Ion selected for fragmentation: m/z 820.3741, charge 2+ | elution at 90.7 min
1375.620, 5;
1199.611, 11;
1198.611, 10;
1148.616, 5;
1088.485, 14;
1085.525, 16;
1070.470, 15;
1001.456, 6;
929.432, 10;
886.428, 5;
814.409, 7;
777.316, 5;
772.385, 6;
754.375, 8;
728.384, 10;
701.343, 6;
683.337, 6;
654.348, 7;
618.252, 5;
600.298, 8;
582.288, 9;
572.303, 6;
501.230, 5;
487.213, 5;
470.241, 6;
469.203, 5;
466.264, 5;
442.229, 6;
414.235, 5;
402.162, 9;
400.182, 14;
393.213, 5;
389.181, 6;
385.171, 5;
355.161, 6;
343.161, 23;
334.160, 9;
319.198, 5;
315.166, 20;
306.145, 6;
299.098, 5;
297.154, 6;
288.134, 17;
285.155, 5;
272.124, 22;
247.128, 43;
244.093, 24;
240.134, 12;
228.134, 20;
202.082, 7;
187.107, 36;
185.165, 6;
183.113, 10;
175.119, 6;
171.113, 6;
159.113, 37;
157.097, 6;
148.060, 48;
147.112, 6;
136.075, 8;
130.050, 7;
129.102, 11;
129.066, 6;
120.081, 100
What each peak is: 148.060 [y1]; 247.128 [y2]; 334.160 [y3]; 129.066 [b2]; 228.134 [b3]; 285.155 [b4]; 400.182 [b5]; 487.213 [b6]; 600.298 [b7]; 701.343 [b8]; 772.385 [b9]; 886.428 [b10]; 1001.456 [b11]; 1088.485 [b12]; 130.050 [y1-H2O]; 469.203 [b6-H2O]; 582.288 [b7-H2O]; 683.337 [b8-H2O]; 754.375 [b9-H2O]; 1070.470 [b12-H2O]; 1375.620 [b15-H2O]; 572.303 [a7]; 129.102 [internal VG-CO]; 157.097 [internal VG]; 159.113 [internal SV-CO]; 171.113 [internal AV]; 187.107 [internal SV]; 272.124 [internal VGD]; 288.134 [internal SFA-H2O]; 306.145 [internal SFA]; 343.161 [internal AVGD]; 402.162 [internal TAND]; 120.081 [imm(F)]
Top candidate: GAVGDSITANDSFASVE, probability 0.99
PTMs: none
Calculated monoisotopic mass: 1638.7373 Da
Precursor mass error: -2.2 ppm
Share of listed intensity explained: 68%
Backbone bonds with an ion: 14 of 16
Species: Marchantia polymorpha
Precursor neutral mass: 1638.734 Da
Termini: one end was not made by the enzyme
Stretches of unproven order: G1-A2, F13-A14

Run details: Derived from Marchantia polymorpha. Enzyme: trypsin. The instrument in this experiment was Orbitrap Exploris 480; ions were fragmented by HCD.